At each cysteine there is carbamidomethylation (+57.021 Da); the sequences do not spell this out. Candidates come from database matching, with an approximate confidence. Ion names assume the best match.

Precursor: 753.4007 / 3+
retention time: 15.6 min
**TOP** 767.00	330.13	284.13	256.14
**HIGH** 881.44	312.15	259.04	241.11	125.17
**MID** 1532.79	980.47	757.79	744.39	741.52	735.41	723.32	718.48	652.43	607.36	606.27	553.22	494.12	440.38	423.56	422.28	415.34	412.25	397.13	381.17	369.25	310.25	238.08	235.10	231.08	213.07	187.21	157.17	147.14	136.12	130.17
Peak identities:
y(1) +K 147.14
y(2) +Y 310.25
y(3) +A 381.17
y(6) +SYI 744.39
y(7) +H 881.44
y(8) +V 980.47
y(13)^2 718.48
y(14) +P 1532.79
y(14)^2 767.00
y(16)^3 +PW 606.27
b(2) +EE 259.04
b(3) +A 330.13
b(7)^2 412.25
b(2)-18 241.11
b(3)-18 312.15
a(2) 231.08
b(2)^2 or y(1)-17 130.17
b(14)^2 or y(14)-18^2 757.79
imm Y 136.12
Peptide candidates:
1. EEAIPWPGTLAIVHSYIAYK: very strong
Modifications: none | Chemical formula: C108H160N24O29 | Share of listed intensity explained: 53% | Bonds covered: 11 of 19 | Observed mass: 2257.180 Da

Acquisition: Proteins were subjected to digestion with trypsin. The mass spectrometer used for acquisition was Orbitrap Fusion Lumos. Fragments were measured at unit resolution, so match them within 0.5 m/z.